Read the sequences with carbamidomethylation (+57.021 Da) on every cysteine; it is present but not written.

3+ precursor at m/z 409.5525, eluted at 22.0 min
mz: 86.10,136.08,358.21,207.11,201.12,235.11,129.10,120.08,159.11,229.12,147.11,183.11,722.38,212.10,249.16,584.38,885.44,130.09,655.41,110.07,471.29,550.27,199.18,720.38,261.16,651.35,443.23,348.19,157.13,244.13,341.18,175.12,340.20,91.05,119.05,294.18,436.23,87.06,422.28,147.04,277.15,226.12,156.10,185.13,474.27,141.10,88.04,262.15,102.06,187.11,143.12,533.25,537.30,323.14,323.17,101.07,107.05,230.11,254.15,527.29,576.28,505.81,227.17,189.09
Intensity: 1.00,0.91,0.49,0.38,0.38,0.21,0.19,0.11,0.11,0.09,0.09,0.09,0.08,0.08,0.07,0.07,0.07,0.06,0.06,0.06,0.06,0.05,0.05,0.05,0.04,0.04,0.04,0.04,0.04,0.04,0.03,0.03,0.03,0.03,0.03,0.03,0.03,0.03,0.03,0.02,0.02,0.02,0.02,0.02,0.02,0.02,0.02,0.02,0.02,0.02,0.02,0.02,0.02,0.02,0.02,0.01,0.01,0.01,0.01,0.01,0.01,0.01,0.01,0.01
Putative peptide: LDIYANDKFK
ID confidence: 0.99
Elemental formula: C57H87N13O17 | Monoisotopic mass: 1225.6343 Da | Mass error: +1.1 ppm | Intensity explained: 57% | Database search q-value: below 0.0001 | Species: Aliivibrio salmonicida | Precursor neutral mass: 1225.636 Da | Order taken from the database: L1-D2
Fragment annotation: 86.10 is imm L/I | 87.06 is imm N | 88.04 is imm D | 120.08 is imm F | 129.10 is y1-18 | 130.09 is y1-17 | 136.08 is imm Y | 147.11 is y1 | 201.12 is a2 | 229.12 is b2 | 244.13 is int DK | 277.15 is y2-17 | 294.18 is y2 | 422.28 is y3 | 443.23 is y7^2+ | 537.30 is y4 | 651.35 is y5 | 722.38 is y6 | 885.44 is y7
Likely also present: YALIPNK, charge 2, m/z 409.74; its peaks: 235.11 is b2 | 261.16 is y2 | 348.19 is b3 | 358.21 is y3 | 471.29 is y4 | 584.38 is y5 | 655.41 is y6

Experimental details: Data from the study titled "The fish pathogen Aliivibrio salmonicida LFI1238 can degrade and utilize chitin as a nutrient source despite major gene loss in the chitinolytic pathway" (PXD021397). The sample was taken from Aliivibrio salmonicida LFI1238. Conditions of this sample: strain: LFI1238; medium: minimal medium with 1% beta-chitin as sole carbon source; time: mid-exponential phase. Digestion of the proteins employed trypsin. Precursors were fragmented using HCD; instrument: Q Exactive.